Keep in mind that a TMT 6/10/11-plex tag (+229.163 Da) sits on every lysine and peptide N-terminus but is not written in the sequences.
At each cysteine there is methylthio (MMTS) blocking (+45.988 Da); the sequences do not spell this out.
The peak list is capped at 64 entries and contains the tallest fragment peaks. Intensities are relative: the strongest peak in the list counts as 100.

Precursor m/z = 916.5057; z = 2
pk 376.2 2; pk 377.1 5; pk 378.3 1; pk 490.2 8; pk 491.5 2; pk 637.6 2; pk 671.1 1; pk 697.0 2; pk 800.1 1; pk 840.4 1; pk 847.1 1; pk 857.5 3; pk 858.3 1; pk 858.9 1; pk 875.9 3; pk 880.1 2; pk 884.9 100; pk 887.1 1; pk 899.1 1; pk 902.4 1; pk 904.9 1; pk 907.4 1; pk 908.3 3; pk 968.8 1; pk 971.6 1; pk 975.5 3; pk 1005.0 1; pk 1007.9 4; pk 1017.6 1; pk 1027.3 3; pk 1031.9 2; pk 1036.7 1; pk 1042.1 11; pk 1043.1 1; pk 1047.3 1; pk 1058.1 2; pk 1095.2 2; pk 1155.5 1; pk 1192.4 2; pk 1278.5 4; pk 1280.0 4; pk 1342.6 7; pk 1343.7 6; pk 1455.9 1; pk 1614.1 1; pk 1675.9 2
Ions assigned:
y6 857.5
y11 1342.6
b1 +F 377.1
b2 +L 490.2
b7 975.5
prec-NH3++ 908.3
b1 iso1 378.3
y11 iso1 1343.7
Suggested sequence: FLPGM(+15.99)AIGYSSSK
Est. probability: 0.98
Modifications: oxidation on M5
Molecular formula: C78[13C]8H136N16[15N]2O23S
Monoisotopic mass: 1830.9956 Da
Share of listed intensity explained: 17%
Bonds covered: 3 of 12
Protein match: Spermidine synthase (SRM, P19623)
Taxon: Homo sapiens
Precursor neutral mass: 1830.997 Da
Order not fixed by the main ion series: P3-I7, G8-K13

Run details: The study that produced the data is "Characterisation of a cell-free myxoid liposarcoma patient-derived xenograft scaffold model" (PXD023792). Organism(s): Homo sapiens. The sample: material: decellularised tumour scaffold; clinical group: myxoid liposarcoma. Proteolytic enzyme: trypsin. Instrument = Orbitrap Fusion; fragmentation = CID. Low-resolution MS/MS; allow 0.5 m/z on fragment masses.